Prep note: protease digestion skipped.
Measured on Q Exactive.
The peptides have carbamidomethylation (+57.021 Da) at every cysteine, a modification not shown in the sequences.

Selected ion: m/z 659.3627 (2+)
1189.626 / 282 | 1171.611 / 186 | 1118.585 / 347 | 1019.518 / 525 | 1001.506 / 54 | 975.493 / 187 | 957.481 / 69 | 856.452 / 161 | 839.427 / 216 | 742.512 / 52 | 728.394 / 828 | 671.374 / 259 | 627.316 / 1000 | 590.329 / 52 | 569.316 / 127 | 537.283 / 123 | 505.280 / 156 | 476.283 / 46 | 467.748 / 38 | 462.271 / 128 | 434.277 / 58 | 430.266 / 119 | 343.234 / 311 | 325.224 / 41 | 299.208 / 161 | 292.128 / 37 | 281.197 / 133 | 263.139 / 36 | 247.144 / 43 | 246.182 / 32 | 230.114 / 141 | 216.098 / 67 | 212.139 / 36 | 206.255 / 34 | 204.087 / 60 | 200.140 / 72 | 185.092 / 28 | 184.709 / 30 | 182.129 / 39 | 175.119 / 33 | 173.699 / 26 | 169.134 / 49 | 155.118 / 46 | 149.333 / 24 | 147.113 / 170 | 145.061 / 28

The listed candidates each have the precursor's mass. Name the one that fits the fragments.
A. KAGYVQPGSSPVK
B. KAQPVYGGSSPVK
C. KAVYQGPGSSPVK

Answer: C (KAVYQGPGSSPVK).

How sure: 99%
Marked peaks:
  145.061 internal GS
  147.113 y1+
  182.129 b2-H2O+
  185.092 internal SP
  200.140 b2+
  246.182 y2+
  263.139 internal VY
  281.197 b3-H2O+
  292.128 internal YQ
  299.208 b3+
  325.224 y3-H2O+
  343.234 y3+
  430.266 y4+
  434.277 a4+
  462.271 b4+
  590.329 b5+
  671.374 y7+
  728.394 y8+
  839.427 y9-NH3+
  856.452 y9+
  957.481 b10-H2O+
  975.493 b10+
  1001.506 y10-H2O+
  1019.518 y10+
  1118.585 y11+
  1171.611 b12+
  1189.626 y12+